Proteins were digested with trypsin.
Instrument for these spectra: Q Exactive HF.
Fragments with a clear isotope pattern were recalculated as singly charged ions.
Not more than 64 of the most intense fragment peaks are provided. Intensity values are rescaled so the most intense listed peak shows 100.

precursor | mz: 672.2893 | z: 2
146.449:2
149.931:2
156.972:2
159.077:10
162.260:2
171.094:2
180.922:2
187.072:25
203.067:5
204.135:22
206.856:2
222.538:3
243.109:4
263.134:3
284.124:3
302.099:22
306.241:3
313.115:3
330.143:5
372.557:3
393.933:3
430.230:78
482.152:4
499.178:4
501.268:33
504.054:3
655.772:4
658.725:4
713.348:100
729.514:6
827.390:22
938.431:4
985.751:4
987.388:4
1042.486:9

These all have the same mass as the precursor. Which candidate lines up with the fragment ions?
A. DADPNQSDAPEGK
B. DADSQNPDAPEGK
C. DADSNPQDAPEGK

B, that is, DADSQNPDAPEGK.

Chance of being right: 99%
Labelled peaks: 159.077 a2, 187.072 b2, 203.067 internal-DS, 204.135 y2, 243.109 internal-QN, 284.124 internal-PDA, 302.099 b3, 330.143 internal-SQN, 430.230 y4, 499.178 b5-H2O, 501.268 y5, 713.348 y7, 827.390 y8, 938.431 y9-NH3, 1042.486 y10